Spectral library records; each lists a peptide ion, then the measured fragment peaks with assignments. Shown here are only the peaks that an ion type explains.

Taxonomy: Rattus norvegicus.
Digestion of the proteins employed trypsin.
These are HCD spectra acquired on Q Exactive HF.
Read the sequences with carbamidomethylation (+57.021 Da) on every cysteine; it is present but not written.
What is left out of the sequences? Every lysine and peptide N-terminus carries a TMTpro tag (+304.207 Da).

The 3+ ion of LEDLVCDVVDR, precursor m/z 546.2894
874.517 : 3 <b5>
862.407 : 4 <y7>
775.452 : 22 <b4>
763.340 : 33 <y6>
747.459 : 6 <a4>
746.313 : 3 <y6-NH3>
662.368 : 100 <b3>
603.310 : 18 <y5>
488.283 : 30 <y4>
474.202 : 2 <int. VCDV>
418.298 : 20 <b1>
390.303 : 4 <a1>
389.214 : 12 <y3>
375.133 : 16 <int. VCD>
372.188 : 5 <y3-NH3>
305.214 : 10 <whole tag>
290.146 : 6 <y2>
276.065 : 19 <int. CD>
273.119 : 8 <y2-NH3>
215.103 : 5 <int. DV>
187.108 : 7 <int. DV-CO>
175.119 : 55 <y1>
158.093 : 6 <y1-NH3>
Confidence in the match: 99%

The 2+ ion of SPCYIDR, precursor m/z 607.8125
823.377 : 13 <y6>
812.394 : 7 <b4>
806.351 : 8 <y6-NH3>
784.399 : 7 <a4>
726.325 : 2 <y5>
649.330 : 17 <b3>
649.265 : 13 <int. PCYID>
621.335 : 3 <a3>
566.293 : 7 <y4>
552.212 : 3 <int. CYID>
549.267 : 3 <y4-NH3>
534.239 : 10 <int. PCYI>
437.185 : 3 <int. CYI>
421.154 : 34 <int. PCY>
403.230 : 4 <y3>
392.246 : 24 <b1>
386.204 : 3 <y3-NH3>
364.251 : 6 <a1>
324.101 : 6 <int. CY>
305.214 : 8 <whole tag>
296.106 : 5 <int. CY-CO>
290.146 : 6 <y2>
273.119 : 11 <y2-NH3>
258.091 : 38 <int. PC>
230.096 : 10 <int. PC-CO>
175.119 : 100 <y1>
158.093 : 13 <y1-NH3>
157.109 : 2 <y1-H2O>
136.076 : 27 <imm Y>
Confidence in the match: 99%

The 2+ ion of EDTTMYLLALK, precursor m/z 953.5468
1342.685 : 9 <b9>
1271.653 : 18 <b8>
1158.567 : 48 <b7>
1130.571 : 5 <a7>
1045.483 : 75 <b6>
1024.673 : 7 <y6>
1017.488 : 24 <a6>
882.420 : 81 <b5>
864.411 : 18 <b5-H2O>
861.609 : 12 <y5>
854.428 : 15 <a5>
751.379 : 56 <b4>
748.525 : 26 <y4>
733.369 : 18 <b4-H2O>
723.384 : 10 <a4>
650.332 : 25 <b3>
635.442 : 47 <y3>
622.337 : 8 <a3>
564.404 : 49 <y2>
549.284 : 69 <b2>
451.320 : 100 <y1>
434.257 : 45 <b1>
406.262 : 30 <a1>
305.214 : 49 <whole tag>
295.112 : 5 <int. MY>
277.155 : 5 <int. YL>
136.076 : 36 <imm Y>
Confidence in the match: 99%

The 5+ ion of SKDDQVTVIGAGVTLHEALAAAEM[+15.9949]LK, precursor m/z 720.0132
1173.712 : 10 <y9-CH4SO>
989.594 : 19 <y7-CH4SO>
918.557 : 20 <y6-CH4SO>
890.507 : 18 <b12²⁺>
861.998 : 10 <b11²⁺>
847.520 : 25 <y5-CH4SO>
826.479 : 29 <b10²⁺>
810.785 : 10 <b18³⁺>
797.968 : 37 <b9²⁺>
787.108 : 16 <b17³⁺>
776.484 : 10 <y4-CH4SO>
741.426 : 58 <b8²⁺>
732.421 : 40 <b8-H2O²⁺>
691.892 : 77 <b7²⁺>
682.886 : 76 <b7-H2O²⁺>
647.441 : 11 <y3-CH4SO>
641.368 : 57 <b6²⁺>
591.834 : 84 <b5²⁺>
564.404 : 23 <y2>
527.804 : 57 <b4²⁺>
470.291 : 26 <b3²⁺>
451.319 : 100 <y1>
451.229 : 11 <int. LHEA>
412.777 : 11 <b2²⁺>
305.214 : 37 <whole tag>
267.108 : 20 <int. HE>
256.166 : 11 <int. ALA>
251.150 : 12 <int. LH>
201.123 : 12 <int. VT>
183.113 : 11 <int. VT-H2O>
173.129 : 10 <int. VT-CO>
Confidence in the match: 99%

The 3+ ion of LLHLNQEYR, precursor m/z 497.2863
1072.553 : 4 <y8>
959.469 : 11 <y7>
822.410 : 28 <y6>
805.381 : 4 <y6-NH3>
709.326 : 32 <y5>
692.299 : 11 <y5-NH3>
668.441 : 6 <b3>
640.446 : 5 <a3>
595.283 : 8 <y4>
578.256 : 4 <y4-NH3>
577.273 : 3 <y4-H2O>
531.382 : 92 <b2>
503.387 : 10 <a2>
480.238 : 3 <y7²⁺>
467.225 : 4 <y3>
449.213 : 3 <y3-H2O>
418.298 : 100 <b1>
390.303 : 24 <a1>
372.151 : 7 <int. NQE>
356.192 : 3 <int. LNQ>
338.182 : 36 <y2>
334.724 : 13 <b3²⁺>
321.155 : 10 <y2-NH3>
305.214 : 18 <whole tag>
258.108 : 4 <int. QE>
251.150 : 11 <int. LH>
243.109 : 11 <int. NQ>
240.097 : 2 <int. QE-H2O>
228.134 : 3 <int. LN>
223.155 : 9 <int. LH-CO>
175.119 : 38 <y1>
158.092 : 14 <y1-NH3>
136.076 : 16 <imm Y>
Confidence in the match: 99%